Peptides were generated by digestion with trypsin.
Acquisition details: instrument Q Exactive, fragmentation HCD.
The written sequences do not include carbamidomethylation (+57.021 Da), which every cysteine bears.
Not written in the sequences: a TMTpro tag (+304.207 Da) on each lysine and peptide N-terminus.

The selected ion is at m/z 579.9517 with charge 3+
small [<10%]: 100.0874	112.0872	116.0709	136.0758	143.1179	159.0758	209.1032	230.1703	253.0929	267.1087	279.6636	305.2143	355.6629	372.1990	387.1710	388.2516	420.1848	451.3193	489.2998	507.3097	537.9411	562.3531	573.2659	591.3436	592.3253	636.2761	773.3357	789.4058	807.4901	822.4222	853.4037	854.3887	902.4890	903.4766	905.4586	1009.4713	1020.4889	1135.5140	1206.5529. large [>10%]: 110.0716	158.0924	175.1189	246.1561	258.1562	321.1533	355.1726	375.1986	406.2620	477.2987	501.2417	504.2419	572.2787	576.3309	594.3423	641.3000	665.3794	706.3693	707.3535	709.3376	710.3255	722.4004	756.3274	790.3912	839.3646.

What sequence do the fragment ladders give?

Given a precursor m/z of 579.9517 and a charge of 3+, the neutral mass equals 1736.833 Da.

The y ions, taken from the C-terminus, build up from water plus a proton (19.018):
y1 175.1189: +156.1011 = R
y2 246.1561: +71.0372 = A
y3 375.1986: +129.0425 = E
y4 504.2419: +129.0433 = E
y5 641.3000: +137.0581 = H
y6 756.3274: +115.0274 = D
MH+ - last y ion: 981.51 = residues left unassigned

From the N-terminus, the b series, with one proton (1.007) as its origin:
b1 406.2620: +405.2547 = T with the terminal +304.21
b2 507.3097: +101.0477 = T
b3 594.3423: +87.0326 = S
b4 665.3794: +71.0371 = A
b5 722.4004: +57.0210 = G

Across the two ladders, b 722.4004 to the complement of y 756.3274: 260.12 = a gap, perhaps L/I + M(+15.99), or P + Y

Putting the steps together: TTSAG(260.12 Da)DHEEAR. This is not a full sequence.

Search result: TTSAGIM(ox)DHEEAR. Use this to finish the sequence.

- IM(ox): calculated 260.119, observed 260.12
The whole peptide comes to 1736.832 Da, against 1736.833 measured.

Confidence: confident, 99%
Explained peaks:
imm. H: 110.0716
imm. R-NH3: 112.0872
y(1)-NH3+: 158.0924
int SA: 159.0758
y(1)+: 175.1189
y(2)+: 246.1561
int DH: 253.0929
int HE: 267.1087
cleaved tag: 305.2143
y(5)++: 321.1533
y(3)+: 375.1986
b(1)+: 406.2620
b(2)-H2O+: 489.2998
y(4)+: 504.2419
b(2)+: 507.3097
b(3)-H2O+: 576.3309
b(3)+: 594.3423
y(5)+: 641.3000
b(4)+: 665.3794
b(5)+: 722.4004
y(6)+: 756.3274
y(7)-CH4SO+: 839.3646
y(9)-CH4SO+: 1009.4713